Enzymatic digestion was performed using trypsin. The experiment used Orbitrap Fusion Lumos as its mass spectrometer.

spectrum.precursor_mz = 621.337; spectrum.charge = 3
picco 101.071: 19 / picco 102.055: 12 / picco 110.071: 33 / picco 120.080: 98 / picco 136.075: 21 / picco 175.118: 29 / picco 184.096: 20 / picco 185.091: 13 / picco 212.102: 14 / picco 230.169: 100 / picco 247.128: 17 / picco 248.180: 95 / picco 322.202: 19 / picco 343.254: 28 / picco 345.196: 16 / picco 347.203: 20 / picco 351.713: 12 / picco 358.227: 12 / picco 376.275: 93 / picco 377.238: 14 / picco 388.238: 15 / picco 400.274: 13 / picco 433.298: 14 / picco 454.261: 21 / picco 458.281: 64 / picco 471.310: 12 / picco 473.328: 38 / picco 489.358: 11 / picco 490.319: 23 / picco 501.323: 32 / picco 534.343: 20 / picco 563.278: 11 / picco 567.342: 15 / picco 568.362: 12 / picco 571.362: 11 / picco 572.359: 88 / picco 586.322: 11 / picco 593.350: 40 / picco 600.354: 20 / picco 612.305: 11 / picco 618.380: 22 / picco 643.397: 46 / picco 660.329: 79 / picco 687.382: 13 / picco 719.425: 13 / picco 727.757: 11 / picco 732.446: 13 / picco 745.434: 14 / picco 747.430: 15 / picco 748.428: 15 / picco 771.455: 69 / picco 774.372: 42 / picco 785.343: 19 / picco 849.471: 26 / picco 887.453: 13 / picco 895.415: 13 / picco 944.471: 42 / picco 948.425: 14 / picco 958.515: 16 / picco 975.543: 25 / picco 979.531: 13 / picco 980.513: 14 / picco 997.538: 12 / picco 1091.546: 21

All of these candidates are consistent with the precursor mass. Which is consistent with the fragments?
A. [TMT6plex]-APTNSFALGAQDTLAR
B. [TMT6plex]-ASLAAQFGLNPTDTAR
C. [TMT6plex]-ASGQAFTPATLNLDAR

B, that is, [TMT6plex]-ASLAAQFGLNPTDTAR. How many b and y ions match? 1 for A, 14 for B and 2 for C.

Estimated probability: 0.99
Ions assigned: 101.07: immonium Q; 120.08: immonium F; 175.12: y1; 230.17: tag ion; 347.20: y3; 388.24: b2; 473.33: a3; 501.32: b3; 563.28: y5; 572.36: b4; 643.40: b5; 660.33: y6; 771.46: b6; 774.37: y7; 887.45: y8; 944.47: y9; 958.52: b8-17; 975.54: b8; 1091.55: y10